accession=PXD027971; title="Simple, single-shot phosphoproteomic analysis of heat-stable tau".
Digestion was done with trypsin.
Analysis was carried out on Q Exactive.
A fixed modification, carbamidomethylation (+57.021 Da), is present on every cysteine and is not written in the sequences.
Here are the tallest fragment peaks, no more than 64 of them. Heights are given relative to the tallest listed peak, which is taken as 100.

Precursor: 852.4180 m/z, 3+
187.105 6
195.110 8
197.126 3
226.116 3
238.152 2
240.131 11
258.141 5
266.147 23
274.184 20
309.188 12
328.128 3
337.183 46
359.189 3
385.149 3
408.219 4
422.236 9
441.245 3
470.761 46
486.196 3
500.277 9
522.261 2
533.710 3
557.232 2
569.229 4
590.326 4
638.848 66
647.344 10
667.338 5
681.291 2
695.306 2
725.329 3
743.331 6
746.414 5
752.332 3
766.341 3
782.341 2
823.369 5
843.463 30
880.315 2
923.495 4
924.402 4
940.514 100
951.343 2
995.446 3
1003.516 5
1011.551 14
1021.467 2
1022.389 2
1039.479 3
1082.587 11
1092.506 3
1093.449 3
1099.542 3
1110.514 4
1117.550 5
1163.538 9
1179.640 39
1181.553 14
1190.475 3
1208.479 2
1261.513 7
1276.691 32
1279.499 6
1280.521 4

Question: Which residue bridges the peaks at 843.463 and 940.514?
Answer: The spacing of 97.051 matches proline (P), whose residue mass is 97.053.

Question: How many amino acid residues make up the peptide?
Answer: It contains 25 residues.

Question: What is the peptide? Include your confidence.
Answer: SVATGPM(ox)T(ph)PQAAAPPAAPPVFPEVR
Confidence: 0.95
Other candidates: n/a

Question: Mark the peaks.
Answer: b2 187.11; PP internal 195.11; PV internal 197.13; PQ internal 226.12; b3-H2O 240.13; b3 258.14; APP internal 266.15; y2 274.18; AAPP internal 337.18; b4 359.19; y7²⁺ 422.24; PPVF internal 441.25; y8²⁺ 470.76; y4 500.28; y11²⁺ 590.33; y12²⁺ 638.85; y5 647.34; PPVFPE internal 667.34; b8-H3PO4 743.33; y6 746.41; y7 843.46; y8-NH3 923.50; y8 940.51; y9 1011.55; b11-H3PO4 1039.48; y10 1082.59; b12-H3PO4 1110.51; y11 1179.64; b13-H3PO4 1181.55; b12-H2O 1190.48; b12 1208.48; b13-H2O 1261.51; y12 1276.69

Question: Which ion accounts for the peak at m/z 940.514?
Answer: That peak, m/z 940.514, is y8: the last 8 residues (PPVFPEVR), charge 1+.

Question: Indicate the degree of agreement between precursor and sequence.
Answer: Computed m/z 852.4170, giving +1.2 ppm error.

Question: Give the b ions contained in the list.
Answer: b2, b3, b4 and b12.

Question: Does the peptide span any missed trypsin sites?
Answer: Zero.